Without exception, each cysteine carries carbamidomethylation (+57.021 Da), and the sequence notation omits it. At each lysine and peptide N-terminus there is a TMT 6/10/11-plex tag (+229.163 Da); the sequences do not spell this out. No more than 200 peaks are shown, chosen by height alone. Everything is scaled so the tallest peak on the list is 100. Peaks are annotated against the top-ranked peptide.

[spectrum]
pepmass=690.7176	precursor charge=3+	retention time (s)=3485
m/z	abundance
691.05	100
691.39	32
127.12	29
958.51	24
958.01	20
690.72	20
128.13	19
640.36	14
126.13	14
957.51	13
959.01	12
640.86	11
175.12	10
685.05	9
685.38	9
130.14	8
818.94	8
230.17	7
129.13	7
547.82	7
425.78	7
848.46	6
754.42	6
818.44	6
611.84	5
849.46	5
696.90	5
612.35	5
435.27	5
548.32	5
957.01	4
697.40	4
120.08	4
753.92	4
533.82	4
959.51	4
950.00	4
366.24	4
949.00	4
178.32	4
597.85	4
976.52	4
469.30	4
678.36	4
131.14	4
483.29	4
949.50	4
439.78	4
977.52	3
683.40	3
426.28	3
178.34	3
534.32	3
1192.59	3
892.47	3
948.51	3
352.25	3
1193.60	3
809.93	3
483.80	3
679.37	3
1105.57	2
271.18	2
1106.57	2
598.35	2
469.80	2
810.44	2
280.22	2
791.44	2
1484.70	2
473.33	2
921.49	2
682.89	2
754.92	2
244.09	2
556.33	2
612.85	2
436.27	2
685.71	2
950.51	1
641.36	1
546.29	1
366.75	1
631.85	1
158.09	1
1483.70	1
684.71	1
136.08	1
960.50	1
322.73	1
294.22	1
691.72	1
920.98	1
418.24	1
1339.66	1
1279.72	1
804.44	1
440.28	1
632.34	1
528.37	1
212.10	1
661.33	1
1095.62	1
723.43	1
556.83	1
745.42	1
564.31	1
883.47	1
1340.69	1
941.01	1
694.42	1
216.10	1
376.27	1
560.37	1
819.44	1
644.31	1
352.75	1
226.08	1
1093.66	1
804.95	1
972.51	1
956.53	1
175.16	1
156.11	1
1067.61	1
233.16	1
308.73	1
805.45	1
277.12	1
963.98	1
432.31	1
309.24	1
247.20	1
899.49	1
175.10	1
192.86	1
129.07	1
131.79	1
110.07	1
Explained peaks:
  120.08 immonium F
  126.13 reporter
  127.12 reporter
  128.13 reporter
  129.13 reporter
  130.14 reporter
  131.14 reporter
  158.09 y1-NH3
  175.12 y1
  216.10 internal NE-CO
  226.08 internal NE-H2O
  230.17 cleaved tag
  244.09 internal NE
  271.18 y2-NH3
  277.12 internal EF
  294.22 b1(2+)
  322.73 b2(2+)
  366.24 b3(2+)
  366.75 b3(2+) 13C
  418.24 y3-NH3
  435.27 y3
  436.27 y3 13C
  439.78 b4(2+)
  440.28 b4(2+) 13C
  483.29 b5(2+)
  483.80 b5(2+) 13C
  547.82 b6(2+)
  548.32 b6(2+) 13C
  564.31 y4
  611.84 b7(2+)
  612.35 b7(2+) 13C
  612.85 b7(2+) 13C2
  640.36 b8(2+)
  640.86 b8(2+) 13C
  641.36 b8(2+) 13C2
  661.33 y5-NH3
  678.36 y5
  679.37 y5 13C
  684.71 precursor-H2O(3+)
  685.05 precursor-NH3(3+)
  685.38 precursor-NH3(3+) 13C
  685.71 precursor-NH3(3+) 13C2
  690.72 precursor(3+)
  696.90 b9(2+)
  697.40 b9(2+) 13C
  753.92 b10(2+)
  754.42 b10(2+) 13C
  754.92 b10(2+) 13C2
  791.44 y6
  809.93 b11-NH3(2+)
  818.44 b11(2+)
  818.94 b11(2+) 13C
  819.44 b11(2+) 13C2
  848.46 y7
  849.46 y7 13C
  883.47 b12-NH3(2+)
  948.51 b13(2+)
  949.00 b13(2+) 13C
  949.50 b13(2+) 13C2
  950.00 b13(2+) 13C3
  976.52 y8
  977.52 y8 13C
  1105.57 y9
  1106.57 y9 13C
  1192.59 y10
  1193.60 y10 13C
  1339.66 y11
Proposed peptide: KGSFSEQGINEFLR
Estimated confidence: secure
Runners-up: nothing close
Mods: only the fixed ones
Formula: C87[13C]8H150N22[15N]2O27
Share of listed intensity explained: 51%
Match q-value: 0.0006
Measured neutral mass: 2069.131 Da
Order not shown by the fragments: F12-L13

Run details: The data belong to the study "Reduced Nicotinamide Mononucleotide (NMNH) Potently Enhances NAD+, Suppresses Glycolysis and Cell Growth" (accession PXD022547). This one is from Homo sapiens. Sample conditions: material: cultured cells. The enzyme used for digestion was trypsin. Spectra were acquired by HCD fragmentation; the instrument was Orbitrap Fusion Lumos.